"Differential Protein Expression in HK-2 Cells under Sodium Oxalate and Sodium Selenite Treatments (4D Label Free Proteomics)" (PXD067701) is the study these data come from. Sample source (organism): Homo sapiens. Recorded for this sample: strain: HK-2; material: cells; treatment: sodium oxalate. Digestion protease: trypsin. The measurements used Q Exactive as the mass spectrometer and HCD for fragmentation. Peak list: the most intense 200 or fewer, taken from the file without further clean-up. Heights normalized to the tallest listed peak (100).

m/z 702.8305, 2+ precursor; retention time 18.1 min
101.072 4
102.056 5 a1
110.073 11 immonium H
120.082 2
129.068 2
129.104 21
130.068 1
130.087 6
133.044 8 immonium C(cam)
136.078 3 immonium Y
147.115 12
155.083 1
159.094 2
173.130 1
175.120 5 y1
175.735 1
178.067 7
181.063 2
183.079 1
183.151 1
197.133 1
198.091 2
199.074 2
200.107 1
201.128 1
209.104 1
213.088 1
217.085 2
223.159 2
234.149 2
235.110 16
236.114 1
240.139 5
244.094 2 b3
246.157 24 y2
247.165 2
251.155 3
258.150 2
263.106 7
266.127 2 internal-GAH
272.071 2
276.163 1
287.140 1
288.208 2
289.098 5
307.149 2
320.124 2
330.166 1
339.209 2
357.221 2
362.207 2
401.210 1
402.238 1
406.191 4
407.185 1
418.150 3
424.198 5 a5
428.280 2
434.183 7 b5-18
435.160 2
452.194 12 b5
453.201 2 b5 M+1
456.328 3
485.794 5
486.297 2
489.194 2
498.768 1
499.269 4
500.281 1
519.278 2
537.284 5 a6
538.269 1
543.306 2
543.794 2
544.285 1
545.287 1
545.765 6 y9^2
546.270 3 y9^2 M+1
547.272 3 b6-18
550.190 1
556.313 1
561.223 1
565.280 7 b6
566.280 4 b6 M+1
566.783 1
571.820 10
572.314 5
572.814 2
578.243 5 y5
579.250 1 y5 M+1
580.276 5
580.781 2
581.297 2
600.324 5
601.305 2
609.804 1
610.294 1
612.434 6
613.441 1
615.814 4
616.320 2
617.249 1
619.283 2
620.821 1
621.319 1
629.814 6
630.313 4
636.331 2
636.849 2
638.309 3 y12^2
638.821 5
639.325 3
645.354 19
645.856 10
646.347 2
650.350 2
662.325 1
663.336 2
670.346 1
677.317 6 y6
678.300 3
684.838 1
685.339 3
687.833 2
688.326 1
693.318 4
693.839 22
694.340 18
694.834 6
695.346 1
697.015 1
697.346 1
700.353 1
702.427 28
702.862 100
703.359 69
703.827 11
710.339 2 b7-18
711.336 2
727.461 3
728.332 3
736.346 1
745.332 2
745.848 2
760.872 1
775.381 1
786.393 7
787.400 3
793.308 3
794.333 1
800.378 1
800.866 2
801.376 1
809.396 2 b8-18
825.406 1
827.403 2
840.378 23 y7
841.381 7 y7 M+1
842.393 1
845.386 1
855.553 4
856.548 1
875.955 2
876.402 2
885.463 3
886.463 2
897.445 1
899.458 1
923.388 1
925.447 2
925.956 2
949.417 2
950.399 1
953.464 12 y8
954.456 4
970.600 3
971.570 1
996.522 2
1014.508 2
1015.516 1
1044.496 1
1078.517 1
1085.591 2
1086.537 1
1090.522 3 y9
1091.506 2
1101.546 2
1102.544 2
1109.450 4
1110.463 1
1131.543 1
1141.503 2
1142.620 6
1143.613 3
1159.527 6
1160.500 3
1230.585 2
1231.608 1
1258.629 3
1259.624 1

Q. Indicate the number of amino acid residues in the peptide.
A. 13 residues long.

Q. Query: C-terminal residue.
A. Arginine (R)

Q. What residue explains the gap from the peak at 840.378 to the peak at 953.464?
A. The residue matching the gap of 113.086 is leucine or isoleucine (L/I), residue mass 113.084.

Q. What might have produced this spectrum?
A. EGGAHIYVC[Carbamidomethyl]GDAR (0.99)

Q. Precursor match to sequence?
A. Against the calculated m/z of 702.8199, the error is +15.1 ppm.

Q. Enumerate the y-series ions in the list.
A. y1, y2, y5, y6, y7, y8, y9 and y12.

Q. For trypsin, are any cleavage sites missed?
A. None present.